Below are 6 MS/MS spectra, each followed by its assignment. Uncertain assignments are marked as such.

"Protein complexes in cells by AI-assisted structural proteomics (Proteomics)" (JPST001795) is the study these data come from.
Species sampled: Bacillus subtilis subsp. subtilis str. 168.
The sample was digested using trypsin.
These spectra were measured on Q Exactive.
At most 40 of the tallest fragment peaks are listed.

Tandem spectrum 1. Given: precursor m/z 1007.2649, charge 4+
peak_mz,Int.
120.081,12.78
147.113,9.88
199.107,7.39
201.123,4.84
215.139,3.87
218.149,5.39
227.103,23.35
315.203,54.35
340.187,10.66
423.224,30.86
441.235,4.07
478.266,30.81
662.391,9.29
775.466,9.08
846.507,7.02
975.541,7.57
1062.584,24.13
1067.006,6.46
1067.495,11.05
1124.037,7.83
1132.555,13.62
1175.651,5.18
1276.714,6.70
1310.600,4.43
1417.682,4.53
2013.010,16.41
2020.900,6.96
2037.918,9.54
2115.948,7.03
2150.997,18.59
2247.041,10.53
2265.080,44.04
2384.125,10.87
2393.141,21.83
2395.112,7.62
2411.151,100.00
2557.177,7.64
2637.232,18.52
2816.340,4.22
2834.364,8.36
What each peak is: 147.113 is y_1 +K | 218.149 is y_2 +A | 315.203 is y_3 +P | 478.266 is y_4 +Y | 662.391 is y_6 +AL | 775.466 is y_7 +L | 846.507 is y_8 +A | 975.541 is y_9 +E | 1062.584 is y_10 +S | 1175.651 is y_11 +I | 1276.714 is y_12 +T | 2037.918 is b_18 | 2150.997 is b_19 +I | 1132.555 is b_20^2 +L | 2411.151 is b_21 +F | 2637.232 is b_23 +PE | 201.123 is y_2-NH3 | 2020.900 is b_18-NH3 | 1067.006 is b_19-H2O^2 | 1067.495 is b_19-NH3^2 | 2247.041 is b_20-NH3 | 1124.037 is b_20-NH3^2 | 2393.141 is b_21-H2O | 1310.600 is b_23-NH3^2 | 2834.364 is b_25-NH3 | 1417.682 is b_25-NH3^2 | 199.107 is int(TP) | 215.139 is int(TI) | 227.103 is int(PE) | 340.187 is int(PEL) | 441.235 is int(PELT) | 120.081 is imm. F
First choice: QETIDHATYLTPNEHEASILFPELTISEALALYPAK
Certainty: probable, 90%
Modifications: none

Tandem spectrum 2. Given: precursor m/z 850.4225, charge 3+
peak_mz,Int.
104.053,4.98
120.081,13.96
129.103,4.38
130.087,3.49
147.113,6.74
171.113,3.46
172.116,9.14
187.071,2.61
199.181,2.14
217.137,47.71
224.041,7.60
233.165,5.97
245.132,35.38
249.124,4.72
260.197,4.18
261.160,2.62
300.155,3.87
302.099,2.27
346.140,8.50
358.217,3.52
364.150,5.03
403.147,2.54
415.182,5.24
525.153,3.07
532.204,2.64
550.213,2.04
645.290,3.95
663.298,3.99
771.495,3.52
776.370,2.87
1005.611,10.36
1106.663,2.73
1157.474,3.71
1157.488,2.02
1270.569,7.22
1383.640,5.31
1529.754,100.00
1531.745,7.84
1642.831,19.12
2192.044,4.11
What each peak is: nothing assigned
First choice: none found

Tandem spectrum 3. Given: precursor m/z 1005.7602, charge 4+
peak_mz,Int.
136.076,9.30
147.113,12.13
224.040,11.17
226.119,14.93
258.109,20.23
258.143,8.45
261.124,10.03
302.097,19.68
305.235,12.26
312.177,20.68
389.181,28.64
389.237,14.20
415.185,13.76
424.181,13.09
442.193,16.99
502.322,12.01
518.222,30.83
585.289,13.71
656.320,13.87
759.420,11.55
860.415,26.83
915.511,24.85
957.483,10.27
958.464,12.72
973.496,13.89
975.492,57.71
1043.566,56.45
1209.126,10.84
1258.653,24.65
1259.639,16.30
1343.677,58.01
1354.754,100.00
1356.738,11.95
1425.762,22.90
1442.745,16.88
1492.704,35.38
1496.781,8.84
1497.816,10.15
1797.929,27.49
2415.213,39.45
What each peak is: 147.113 is y_1 +K | 389.237 is y_3 +LE | 502.322 is y_4 +L | 759.420 is y_7 +DAA | 915.511 is y_9 +GV | 1043.566 is y_11 +GA | 1343.677 is y_14 +GNE | 1442.745 is y_15 +V | 2415.213 is y_24 | 975.492 is b_10 | 1492.704 is b_14 | 258.143 is y_2-H2O | 957.483 is b_10-H2O | 958.464 is b_10-NH3 | 226.119 is int(PQ) | 258.109 is int(QE) | 261.124 is int(PY) | 389.181 is int(PYQ) | 442.193 is int(PQSE) | 518.222 is int(PYQE) | 136.076 is imm. Y
First choice: VYGTALQNGAPYQEIPQSESFALIVGNEGAGVDAALLEK
Certainty: probable, 90%
Modifications: none

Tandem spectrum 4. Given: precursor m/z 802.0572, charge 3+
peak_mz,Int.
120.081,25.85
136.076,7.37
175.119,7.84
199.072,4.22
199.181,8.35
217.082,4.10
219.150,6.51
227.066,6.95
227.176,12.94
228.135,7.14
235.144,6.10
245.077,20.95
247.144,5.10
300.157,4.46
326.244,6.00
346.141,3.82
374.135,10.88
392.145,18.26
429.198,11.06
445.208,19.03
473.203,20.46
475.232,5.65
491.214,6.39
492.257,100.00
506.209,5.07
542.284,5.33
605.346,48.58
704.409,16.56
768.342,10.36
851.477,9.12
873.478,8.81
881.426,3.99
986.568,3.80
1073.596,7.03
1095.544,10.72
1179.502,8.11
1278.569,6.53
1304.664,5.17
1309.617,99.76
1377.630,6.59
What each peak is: nothing assigned
First choice: unassigned

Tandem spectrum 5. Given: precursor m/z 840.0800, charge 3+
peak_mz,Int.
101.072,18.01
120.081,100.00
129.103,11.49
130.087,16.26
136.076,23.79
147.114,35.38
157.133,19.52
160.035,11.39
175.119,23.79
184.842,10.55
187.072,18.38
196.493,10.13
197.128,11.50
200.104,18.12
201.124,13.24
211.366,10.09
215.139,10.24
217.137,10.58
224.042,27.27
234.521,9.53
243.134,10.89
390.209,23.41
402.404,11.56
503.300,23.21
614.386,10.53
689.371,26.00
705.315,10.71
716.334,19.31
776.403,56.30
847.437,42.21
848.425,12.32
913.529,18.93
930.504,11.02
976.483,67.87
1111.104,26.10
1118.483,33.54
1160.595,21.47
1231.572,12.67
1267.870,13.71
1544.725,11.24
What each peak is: nothing assigned
First choice: unidentified

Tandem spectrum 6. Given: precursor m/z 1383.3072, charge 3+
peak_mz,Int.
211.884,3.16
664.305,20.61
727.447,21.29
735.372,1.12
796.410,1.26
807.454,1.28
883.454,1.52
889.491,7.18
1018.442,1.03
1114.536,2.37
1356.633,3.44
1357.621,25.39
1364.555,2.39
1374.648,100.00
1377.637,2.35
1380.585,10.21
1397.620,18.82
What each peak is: nothing assigned
First choice: none found